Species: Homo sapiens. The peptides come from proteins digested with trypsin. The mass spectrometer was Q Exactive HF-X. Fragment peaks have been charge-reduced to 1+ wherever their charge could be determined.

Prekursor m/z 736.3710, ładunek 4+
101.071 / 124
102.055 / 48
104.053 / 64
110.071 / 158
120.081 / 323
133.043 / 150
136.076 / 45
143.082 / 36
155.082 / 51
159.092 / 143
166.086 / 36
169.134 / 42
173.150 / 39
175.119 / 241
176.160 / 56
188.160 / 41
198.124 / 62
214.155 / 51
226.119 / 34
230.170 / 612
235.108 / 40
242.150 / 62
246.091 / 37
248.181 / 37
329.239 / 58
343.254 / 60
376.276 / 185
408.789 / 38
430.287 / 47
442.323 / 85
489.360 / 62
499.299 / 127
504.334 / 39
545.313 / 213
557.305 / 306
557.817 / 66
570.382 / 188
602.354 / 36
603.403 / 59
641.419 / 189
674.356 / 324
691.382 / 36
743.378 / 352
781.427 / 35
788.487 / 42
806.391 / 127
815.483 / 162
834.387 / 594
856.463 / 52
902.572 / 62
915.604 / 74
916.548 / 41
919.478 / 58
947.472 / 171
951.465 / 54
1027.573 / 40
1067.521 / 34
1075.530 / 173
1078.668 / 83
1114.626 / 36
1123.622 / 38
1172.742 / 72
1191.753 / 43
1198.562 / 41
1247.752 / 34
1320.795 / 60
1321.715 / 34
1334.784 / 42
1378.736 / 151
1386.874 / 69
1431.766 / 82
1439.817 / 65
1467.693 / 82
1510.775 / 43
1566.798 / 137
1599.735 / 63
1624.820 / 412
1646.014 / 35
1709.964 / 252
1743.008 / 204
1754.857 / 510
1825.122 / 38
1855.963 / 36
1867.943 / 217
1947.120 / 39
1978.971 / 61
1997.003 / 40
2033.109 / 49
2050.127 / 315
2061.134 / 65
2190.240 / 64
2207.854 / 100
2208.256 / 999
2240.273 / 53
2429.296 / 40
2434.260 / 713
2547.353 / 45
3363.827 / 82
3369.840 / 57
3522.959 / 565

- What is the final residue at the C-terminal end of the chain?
  R, that is, arginine.

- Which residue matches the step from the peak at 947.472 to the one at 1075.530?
  Observed 128.058, residue mass 128.059, matched to glutamine (Q).

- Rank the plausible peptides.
  [TMT6plex]-VTDEC[Carbamidomethyl]IQIMGGMGFMK[TMT6plex]EPGVER [very high]

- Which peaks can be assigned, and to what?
  101.071 [imm. Q]; 102.055 [imm. E]; 104.053 [imm. M]; 120.081 [imm. F]; 133.043 [imm. C(cam)]; 175.119 [y1+]; 230.170 [cleaved tag]; 246.091 [internal MGG]; 329.239 [b1+]; 430.287 [b2+]; 545.313 [b3+]; 557.305 [y5+]; 674.356 [b4+]; 806.391 [a5+]; 834.387 [b5+]; 919.478 [a6+]; 947.472 [b6+]; 1075.530 [b7+]; 1321.715 [y9+]; 1378.736 [y10+]; 1566.798 [y12+]; 1754.857 [y14+]; 1867.943 [y15+]; 1978.971 [y16-NH3+]

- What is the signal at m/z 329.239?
  The peak at m/z 329.239 is b1+: the first residue (V), charge 1+.

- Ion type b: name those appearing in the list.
  b1, b2, b3, b4, b5, b6 and b7.